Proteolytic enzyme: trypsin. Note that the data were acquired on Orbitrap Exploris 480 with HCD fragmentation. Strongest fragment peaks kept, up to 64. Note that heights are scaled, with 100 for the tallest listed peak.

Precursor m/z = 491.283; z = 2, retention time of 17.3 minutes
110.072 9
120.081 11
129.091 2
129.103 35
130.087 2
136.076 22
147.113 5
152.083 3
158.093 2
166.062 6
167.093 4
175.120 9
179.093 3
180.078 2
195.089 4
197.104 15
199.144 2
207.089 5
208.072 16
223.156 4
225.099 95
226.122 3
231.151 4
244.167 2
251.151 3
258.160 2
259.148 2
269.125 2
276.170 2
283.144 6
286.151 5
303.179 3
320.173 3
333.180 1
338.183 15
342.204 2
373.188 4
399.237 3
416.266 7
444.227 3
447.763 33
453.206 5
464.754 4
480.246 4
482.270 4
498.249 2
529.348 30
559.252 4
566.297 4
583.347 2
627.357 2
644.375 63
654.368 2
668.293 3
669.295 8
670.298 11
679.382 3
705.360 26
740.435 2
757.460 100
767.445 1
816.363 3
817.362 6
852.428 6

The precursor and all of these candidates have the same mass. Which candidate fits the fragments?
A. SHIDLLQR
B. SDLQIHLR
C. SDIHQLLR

Answer: A
Matched b and y ions: 12 for A, 2 for B and 4 for C.

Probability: 0.99
Ion assignments:
110.072,immonium H
158.093,y1-NH3
175.120,y1
197.104,a2
207.089,b2-H2O
223.156,int HI-CO
225.099,b2
251.151,int HI
286.151,y2-NH3
303.179,y2
320.173,b3-H2O
338.183,b3
342.204,int IDL
399.237,y3-NH3
416.266,y3
447.763,y7++
453.206,b4
482.270,parent-H2O++
529.348,y4
566.297,b5
644.375,y5
679.382,b6
740.435,y6-NH3
757.460,y6
Likely interfering peptide: KFPQFADK, 2+, precursor 490.77. Ions: y1 147.113, b2 276.170, y3 333.180, y4 480.246, y6 705.360, y7 852.428